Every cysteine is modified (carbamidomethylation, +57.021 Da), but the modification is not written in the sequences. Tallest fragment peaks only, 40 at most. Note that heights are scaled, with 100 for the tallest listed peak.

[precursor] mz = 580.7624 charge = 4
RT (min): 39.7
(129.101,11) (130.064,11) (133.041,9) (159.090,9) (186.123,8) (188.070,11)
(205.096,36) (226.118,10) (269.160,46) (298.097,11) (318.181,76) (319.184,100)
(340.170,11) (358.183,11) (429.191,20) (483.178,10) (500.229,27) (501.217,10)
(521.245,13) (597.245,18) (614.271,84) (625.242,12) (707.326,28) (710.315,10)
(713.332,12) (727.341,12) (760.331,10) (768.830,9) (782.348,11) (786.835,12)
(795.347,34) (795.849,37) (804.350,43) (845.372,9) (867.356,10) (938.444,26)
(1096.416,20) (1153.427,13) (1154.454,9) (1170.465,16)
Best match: NSRYWCNDGKTPGAVNACHL (99%)
Formula: C97H146N32O31S2; Calculated monoisotopic mass: 2319.0273 Da; Bonds covered: 13 of 19; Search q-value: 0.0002; Protein match: Lysozyme C (LYZ, P61626); Residues: 78-97; Neutral mass: 2319.020 Da
Assigned peaks:
y2 269.160
y3 429.191
y4 500.229
y5 614.271
y6 713.332
y9 938.444
y14^2 727.341
b3 358.183
b4 521.245
b5 707.326
b6 867.356
b8 1096.416
b9 1153.427
b13^2 768.830
b14^2 804.350
y5-17 597.245
b3-18 340.170
b13-17^2 760.331
b14-18^2 795.347
b14-17^2 795.849
b15-17^2 845.372
internal GK 186.123
internal PGA 226.118
internal CH 298.097
internal NACH 483.178
imm C(cam) 133.041
imm W 159.090

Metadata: The biological material was derived from Homo sapiens. Sample details: material: tear fluid; extract: endogenous peptides (10 kDa filtrate). No protease step here; the peptides were measured undigested. MS2 spectra: HCD, acquired on Orbitrap Eclipse.